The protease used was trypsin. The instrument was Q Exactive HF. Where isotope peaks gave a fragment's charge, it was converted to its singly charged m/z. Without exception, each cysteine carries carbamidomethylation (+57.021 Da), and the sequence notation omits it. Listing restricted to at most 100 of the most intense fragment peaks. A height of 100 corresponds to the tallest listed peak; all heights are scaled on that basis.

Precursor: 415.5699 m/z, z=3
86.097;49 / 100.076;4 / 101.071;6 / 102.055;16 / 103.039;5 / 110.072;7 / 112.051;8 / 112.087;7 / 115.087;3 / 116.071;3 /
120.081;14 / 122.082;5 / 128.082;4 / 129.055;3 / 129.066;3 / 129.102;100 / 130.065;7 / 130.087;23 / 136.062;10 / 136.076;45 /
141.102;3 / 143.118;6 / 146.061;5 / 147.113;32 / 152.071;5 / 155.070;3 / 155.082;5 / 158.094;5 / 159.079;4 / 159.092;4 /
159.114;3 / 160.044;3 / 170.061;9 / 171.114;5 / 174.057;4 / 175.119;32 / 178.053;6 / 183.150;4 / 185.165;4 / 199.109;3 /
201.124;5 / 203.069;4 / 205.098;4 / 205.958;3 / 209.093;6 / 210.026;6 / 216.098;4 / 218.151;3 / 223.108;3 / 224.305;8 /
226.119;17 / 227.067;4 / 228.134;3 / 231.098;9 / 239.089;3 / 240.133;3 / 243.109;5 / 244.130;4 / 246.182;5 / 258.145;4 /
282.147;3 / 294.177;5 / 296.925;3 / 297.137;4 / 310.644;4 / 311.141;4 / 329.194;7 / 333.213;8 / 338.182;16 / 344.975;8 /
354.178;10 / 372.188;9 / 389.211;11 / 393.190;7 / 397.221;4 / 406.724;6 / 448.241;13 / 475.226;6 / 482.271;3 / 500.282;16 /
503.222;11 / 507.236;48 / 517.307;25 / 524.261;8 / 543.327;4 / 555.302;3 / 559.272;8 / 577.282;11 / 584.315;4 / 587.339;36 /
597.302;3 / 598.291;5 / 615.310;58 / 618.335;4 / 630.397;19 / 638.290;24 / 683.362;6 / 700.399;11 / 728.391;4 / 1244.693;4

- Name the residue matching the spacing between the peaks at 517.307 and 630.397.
  Peak-to-peak difference 113.090; matches leucine or isoleucine (L/I), residue mass 113.084.

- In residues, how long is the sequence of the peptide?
  Number of residues: 10.

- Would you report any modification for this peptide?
  Nope.

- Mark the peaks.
  m/z 147.113: y1+
m/z 389.211: y3+
m/z 517.307: y4+
m/z 630.397: y5+
m/z 500.282: b4+
m/z 615.310: b5+
m/z 728.391: b6+
m/z 129.102: y1-H2O+
m/z 130.087: y1-NH3+
m/z 258.145: y2-NH3+
m/z 372.188: y3-NH3+
m/z 482.271: b4-H2O+
m/z 597.302: b5-H2O+
m/z 598.291: b5-NH3+
m/z 700.399: a6+
m/z 1244.693: p+
m/z 86.097: imm. L/I
m/z 101.071: imm. Q
m/z 102.055: imm. E
m/z 112.087: imm. R-NH3

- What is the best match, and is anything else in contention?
  RLTEDIKNQK (confidence 99%)

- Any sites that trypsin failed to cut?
  Missed sites: 2, after R1 and K7.

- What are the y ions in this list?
  y1, y3, y4 and y5.